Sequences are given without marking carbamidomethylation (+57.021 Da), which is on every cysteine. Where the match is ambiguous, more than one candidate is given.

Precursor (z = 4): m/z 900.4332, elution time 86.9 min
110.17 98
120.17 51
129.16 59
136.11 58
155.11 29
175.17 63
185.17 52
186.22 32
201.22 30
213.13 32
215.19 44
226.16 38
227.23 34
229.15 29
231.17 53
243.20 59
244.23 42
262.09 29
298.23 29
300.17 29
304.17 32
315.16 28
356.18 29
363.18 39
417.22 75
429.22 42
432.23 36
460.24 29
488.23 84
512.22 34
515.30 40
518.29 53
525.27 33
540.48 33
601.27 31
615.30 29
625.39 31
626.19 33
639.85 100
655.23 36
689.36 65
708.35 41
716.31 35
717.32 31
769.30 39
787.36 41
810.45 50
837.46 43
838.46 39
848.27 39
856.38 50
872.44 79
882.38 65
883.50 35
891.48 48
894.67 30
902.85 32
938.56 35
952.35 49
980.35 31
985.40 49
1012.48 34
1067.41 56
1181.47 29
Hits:
* DKHMTADAAAHEVIEGQATALEELDDEYLKER (prob. 99%)
Formula: C152H240N42O57S
Calculated mass: 3597.6893 Da
Bond coverage: 14 of 31
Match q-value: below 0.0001
Order not fixed by the main ion series: D1-M4, T5-A10, H11-E12, I14-E15, G16-Q17, T19-L24, Y28-L29
Peak assignments: 110.17 [imm(H)]; 136.11 [imm(Y)]; 175.17 [y1]; 298.23 [b5-H2O++]; 304.17 [y2]; 432.23 [y3]; 512.22 [b4]; 626.19 [b18+++]; 639.85 [b12++]; 689.36 [b13++]; 708.35 [y5]; 810.45 [b15++]; 837.46 [y6]; 902.85 [b17++]; 938.56 [b18++]; 952.35 [y7]; 1012.48 [b10]; 1067.41 [y8]

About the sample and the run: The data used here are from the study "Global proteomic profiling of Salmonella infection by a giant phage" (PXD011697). Material from Salmonella phage SPN3US was analysed. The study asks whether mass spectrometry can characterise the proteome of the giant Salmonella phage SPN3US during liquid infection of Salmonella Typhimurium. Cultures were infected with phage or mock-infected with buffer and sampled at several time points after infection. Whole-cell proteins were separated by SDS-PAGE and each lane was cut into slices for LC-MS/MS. Sample details: material: cells; medium: M9CA medium with glucose. The protease used was trypsin. Instrument = Orbitrap Fusion Lumos. Fragments were measured at unit resolution, so match them within 0.5 m/z.